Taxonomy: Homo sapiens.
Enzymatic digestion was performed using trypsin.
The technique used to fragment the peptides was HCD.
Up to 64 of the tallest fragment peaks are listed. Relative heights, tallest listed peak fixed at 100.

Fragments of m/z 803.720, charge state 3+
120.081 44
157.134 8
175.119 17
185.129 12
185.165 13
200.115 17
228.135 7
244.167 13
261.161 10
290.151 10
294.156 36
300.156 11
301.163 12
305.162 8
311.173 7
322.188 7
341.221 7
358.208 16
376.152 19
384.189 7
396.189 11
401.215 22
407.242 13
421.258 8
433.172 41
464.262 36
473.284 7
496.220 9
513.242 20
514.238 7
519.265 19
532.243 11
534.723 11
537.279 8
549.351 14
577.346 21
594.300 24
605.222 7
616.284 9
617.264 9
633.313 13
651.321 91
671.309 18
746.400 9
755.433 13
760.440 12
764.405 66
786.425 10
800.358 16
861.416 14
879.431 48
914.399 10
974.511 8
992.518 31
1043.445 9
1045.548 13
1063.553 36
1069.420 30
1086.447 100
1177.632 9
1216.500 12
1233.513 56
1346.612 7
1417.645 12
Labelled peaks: [(175.119, "y1 +R"), (322.188, "y2 +F"), (537.279, "y4 +TN"), (594.300, "y5 +G"), (651.321, "y6 +G"), (764.405, "y7 +L"), (879.431, "y8 +D"), (992.518, "y9 +L"), (1063.553, "y10 +A"), (200.115, "b1 +[Carbamyl]-R"), (301.163, "b2 +T"), (513.242, "b4 +PD"), (671.309, "b6 +GT"), (800.358, "b7 +E"), (914.399, "b8 +N"), (1086.447, "b10 +GD"), (1233.513, "b11 +F"), (617.264, "b11(2+)"), (1417.645, "b13 +LA"), (305.162, "y2-NH3"), (519.265, "y4-H2O"), (633.313, "y6-H2O"), (746.400, "y7-H2O"), (861.416, "y8-H2O"), (974.511, "y9-H2O"), (1045.548, "y10-H2O"), (496.220, "b4-NH3"), (1069.420, "b10-NH3"), (534.723, "b10-H2O(2+)"), (157.134, "internal-LA-CO"), (185.129, "internal-LA"), (228.135, "internal-LGG"), (261.161, "internal-FL"), (300.156, "internal-ALD"), (120.081, "immonium F")]
Assignment: [Carbamyl]-RTPDGTENGDFLALDLGGTNFR (confidence 99%)
Modified residues: carbamylation on the N-terminus
Bond coverage: 17 of 21
From protein: Hexokinase-1 (HK1, P19367)
Protein's organism: Homo sapiens
Measured neutral mass: 2408.138 Da
Order taken from the database: P3-D4, G5-T6, G9-D10, T19-N20